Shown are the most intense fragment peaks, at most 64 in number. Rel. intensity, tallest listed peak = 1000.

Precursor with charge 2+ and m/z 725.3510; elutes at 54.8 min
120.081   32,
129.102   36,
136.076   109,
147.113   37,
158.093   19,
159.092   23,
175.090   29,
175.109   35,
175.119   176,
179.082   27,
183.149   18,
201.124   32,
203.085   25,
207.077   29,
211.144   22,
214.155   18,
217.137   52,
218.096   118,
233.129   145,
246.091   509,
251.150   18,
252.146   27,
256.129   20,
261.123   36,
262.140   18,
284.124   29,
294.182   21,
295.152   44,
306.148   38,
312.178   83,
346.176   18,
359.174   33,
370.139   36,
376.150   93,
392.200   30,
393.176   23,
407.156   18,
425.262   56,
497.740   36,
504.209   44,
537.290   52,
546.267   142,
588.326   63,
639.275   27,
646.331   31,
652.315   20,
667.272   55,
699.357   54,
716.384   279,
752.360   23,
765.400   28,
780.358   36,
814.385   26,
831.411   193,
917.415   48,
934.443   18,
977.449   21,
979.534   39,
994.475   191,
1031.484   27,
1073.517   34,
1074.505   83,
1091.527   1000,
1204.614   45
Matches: {"[Carbamyl]-AMLPYDQYLHR": "almost certain"}
Theoretical neutral mass: 1448.6871 Da
Intensity explained: 80%
Cleavages seen: 9 of 10
Organism: Homo sapiens
Measured neutral mass: 1448.687 Da
Residues whose order the peaks leave open: A1-M2
Annotation:
  136.076 imm. Y
  158.093 y1-NH3
  175.119 y1
  183.149 LP-CO internal
  211.144 LP internal
  218.096 a2
  233.129 PY-CO internal
  246.091 b2
  251.150 LH internal
  261.123 PY internal
  295.152 y2-NH3
  312.178 y2
  359.174 b3
  376.150 PYD internal
  407.156 YDQ internal
  425.262 y3
  497.740 y7++
  504.209 PYDQ internal
  546.267 y8++
  588.326 y4
  667.272 PYDQY internal
  699.357 y5-NH3
  716.384 y5
  780.358 PYDQYL internal
  814.385 y6-NH3
  831.411 y6
  977.449 y7-NH3
  994.475 y7
  1073.517 y8-H2O
  1074.505 y8-NH3
  1091.527 y8
  1204.614 y9

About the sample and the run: Sample from Homo sapiens. Fragmentation: HCD.